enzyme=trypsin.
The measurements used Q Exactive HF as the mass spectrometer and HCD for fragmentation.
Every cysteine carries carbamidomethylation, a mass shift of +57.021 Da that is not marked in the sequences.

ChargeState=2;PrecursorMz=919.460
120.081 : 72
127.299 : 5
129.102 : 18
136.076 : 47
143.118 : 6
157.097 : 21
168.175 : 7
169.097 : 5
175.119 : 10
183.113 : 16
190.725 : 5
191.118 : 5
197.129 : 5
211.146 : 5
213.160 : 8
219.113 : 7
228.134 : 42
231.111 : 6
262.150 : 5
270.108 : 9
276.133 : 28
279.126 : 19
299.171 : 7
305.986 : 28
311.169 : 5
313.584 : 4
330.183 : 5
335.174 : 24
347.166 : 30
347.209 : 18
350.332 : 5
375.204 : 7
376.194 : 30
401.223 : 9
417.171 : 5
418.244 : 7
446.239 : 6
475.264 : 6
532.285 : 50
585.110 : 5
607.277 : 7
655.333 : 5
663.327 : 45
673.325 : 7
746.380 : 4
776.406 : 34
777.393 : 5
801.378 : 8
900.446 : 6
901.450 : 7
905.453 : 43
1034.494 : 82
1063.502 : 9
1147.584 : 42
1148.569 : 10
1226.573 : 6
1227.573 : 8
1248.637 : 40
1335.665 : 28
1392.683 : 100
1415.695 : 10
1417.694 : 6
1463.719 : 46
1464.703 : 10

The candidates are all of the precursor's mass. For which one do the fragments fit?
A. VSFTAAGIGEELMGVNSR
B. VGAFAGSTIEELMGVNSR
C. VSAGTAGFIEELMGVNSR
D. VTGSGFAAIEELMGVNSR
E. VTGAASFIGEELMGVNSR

B

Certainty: firm, 99%
Annotation:
m/z 120.08: immonium F
m/z 129.10: a2
m/z 157.10: b2
m/z 175.12: y1
m/z 191.12: internal-AF-CO
m/z 219.11: internal-AF
m/z 228.13: b3
m/z 262.15: y2
m/z 276.13: internal-GAF
m/z 347.21: a4
m/z 375.20: b4
m/z 376.19: y3
m/z 401.22: internal-LMGV
m/z 418.24: a5
m/z 446.24: b5
m/z 475.26: y4
m/z 532.29: y5
m/z 663.33: y6
m/z 673.33: b8-H2O
m/z 776.41: y7
m/z 905.45: y8
m/z 1034.49: y9
m/z 1147.58: y10
m/z 1248.64: y11
m/z 1335.67: y12
m/z 1392.68: y13
m/z 1463.72: y14